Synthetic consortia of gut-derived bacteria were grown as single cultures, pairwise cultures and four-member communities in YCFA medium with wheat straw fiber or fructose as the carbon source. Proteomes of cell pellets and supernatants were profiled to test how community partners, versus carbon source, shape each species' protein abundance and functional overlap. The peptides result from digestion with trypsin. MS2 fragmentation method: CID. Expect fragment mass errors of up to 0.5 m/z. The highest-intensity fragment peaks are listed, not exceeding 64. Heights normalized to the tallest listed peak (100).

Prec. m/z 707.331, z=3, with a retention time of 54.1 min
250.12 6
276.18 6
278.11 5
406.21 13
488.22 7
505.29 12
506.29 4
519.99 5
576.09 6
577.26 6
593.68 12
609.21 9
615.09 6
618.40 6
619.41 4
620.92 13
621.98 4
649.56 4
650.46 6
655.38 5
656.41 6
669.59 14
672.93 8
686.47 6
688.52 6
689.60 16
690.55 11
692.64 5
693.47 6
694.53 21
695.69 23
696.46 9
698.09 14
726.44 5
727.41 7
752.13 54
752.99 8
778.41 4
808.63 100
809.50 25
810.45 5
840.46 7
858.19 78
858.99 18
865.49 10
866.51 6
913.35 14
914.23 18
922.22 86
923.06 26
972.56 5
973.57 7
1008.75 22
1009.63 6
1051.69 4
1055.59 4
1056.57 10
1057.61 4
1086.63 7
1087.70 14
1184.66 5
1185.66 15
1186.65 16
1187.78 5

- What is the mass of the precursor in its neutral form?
  It is 2118.971 Da, since (m/z − 1.00728) × 3 gives that value.

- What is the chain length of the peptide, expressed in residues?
  It has 18 residues.

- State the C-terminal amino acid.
  That is arginine (R).

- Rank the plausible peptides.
  NYQVLDFSDGEVHQPDTR
Chance of being right: 0.99

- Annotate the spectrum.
  276.18 y2
519.99 y9++
620.92 y11++
694.53 y12++
752.13 y13++
808.63 y14++
858.19 y15++
922.22 y16++
669.59 y17+++
278.11 b2
406.21 b3
505.29 b4
618.40 b5
865.49 b15++
973.57 b17++
250.12 a2
506.29 b4 isotope

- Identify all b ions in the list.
  b2, b3, b4, b5, b15 and b17.

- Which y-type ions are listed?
  y2, y9, y11, y12, y13, y14, y15, y16 and y17.

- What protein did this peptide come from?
  Uncharacterized protein (SAMN02745229_03847, A0A1M6F459, Butyrivibrio fibrisolvens), residues 121 to 138.

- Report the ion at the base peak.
  The ion at m/z 808.63 is y14++, corresponding to the last 14 residues (LDFSDGEVHQPDTR), charge 2+.